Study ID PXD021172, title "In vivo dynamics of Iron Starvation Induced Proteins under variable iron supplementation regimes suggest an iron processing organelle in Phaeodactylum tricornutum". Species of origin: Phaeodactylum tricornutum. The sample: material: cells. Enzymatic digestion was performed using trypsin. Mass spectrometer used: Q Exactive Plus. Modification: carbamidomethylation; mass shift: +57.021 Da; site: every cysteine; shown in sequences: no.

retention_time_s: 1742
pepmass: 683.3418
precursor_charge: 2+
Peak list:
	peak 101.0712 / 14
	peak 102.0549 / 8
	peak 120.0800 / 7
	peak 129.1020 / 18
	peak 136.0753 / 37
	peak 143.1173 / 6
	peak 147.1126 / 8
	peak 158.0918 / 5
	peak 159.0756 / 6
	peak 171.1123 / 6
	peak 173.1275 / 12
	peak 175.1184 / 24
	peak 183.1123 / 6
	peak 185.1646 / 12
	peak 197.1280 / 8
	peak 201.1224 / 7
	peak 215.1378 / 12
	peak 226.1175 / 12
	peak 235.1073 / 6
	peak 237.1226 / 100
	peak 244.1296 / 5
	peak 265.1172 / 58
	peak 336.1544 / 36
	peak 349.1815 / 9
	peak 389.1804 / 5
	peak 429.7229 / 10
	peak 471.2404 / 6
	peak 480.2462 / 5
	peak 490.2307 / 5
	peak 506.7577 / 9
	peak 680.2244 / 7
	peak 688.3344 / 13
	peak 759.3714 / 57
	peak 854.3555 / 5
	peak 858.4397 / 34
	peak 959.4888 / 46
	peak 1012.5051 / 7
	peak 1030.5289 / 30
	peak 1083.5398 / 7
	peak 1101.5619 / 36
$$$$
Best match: TYAATVAH[Oxidation]SVSSR, likely, 70%; alternatively something unlisted, long shot, 30%
Neutral mass: 1364.669 Da
Explained peaks: y1 = 175.12, y3 = 349.18, y6 = 688.33, y7 = 759.37, y8 = 858.44, y8++ = 429.72, y9 = 959.49, y9++ = 480.25, y10 = 1030.53, y11 = 1101.56, b2 = 265.12, b3 = 336.15, y1-NH3 = 158.09, y9-H2O++ = 471.24, y10-H2O = 1012.51, y10-H2O++ = 506.76, b4-H2O = 389.18, b5-H2O = 490.23, a2 = 237.12, VA-CO internal = 143.12, VA internal = 171.11, TV-CO internal = 173.13, TV-H2O internal = 183.11, TV internal = 201.12, AAT-H2O internal = 226.12, YA internal = 235.11, AAT internal = 244.13, Imm-Y = 136.08